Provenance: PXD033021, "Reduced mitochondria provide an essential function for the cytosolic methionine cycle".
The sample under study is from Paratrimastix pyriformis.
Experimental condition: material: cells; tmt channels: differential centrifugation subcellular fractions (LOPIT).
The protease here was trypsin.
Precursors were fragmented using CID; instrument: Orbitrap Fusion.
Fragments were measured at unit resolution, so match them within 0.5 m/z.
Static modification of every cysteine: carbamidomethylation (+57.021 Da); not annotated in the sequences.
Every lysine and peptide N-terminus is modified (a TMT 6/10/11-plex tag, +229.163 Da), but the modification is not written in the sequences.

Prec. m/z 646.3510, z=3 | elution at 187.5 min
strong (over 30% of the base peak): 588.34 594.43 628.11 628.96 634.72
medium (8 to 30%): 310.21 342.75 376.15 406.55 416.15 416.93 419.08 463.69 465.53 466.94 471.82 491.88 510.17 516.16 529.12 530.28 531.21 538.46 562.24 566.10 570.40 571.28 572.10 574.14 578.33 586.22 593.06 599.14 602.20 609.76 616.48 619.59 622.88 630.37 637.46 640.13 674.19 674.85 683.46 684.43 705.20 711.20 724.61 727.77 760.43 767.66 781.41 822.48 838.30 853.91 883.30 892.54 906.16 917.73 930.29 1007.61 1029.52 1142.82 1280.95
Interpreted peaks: 419.08 y3, 1007.61 y9, 570.40 b4, 674.85 b11²⁺, 724.61 b12²⁺, 684.43 b5 or y12²⁺
Putative peptide: GVAINFVTSDDVAMLR
How sure: fairly confident, 90%
Modifications: only the fixed ones
Molecular formula: C82[13C]4H142N21[15N]O26S
Calculated monoisotopic mass: 1936.0291 Da
Precursor error: +1.1 ppm
Matched intensity: 9%
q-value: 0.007
Protein: RNA helicase (PAPYR_2619, A0ABQ8UPS0)
Residues the ladder does not order: G1-I4, N5-V7, T8-D11, M14-R16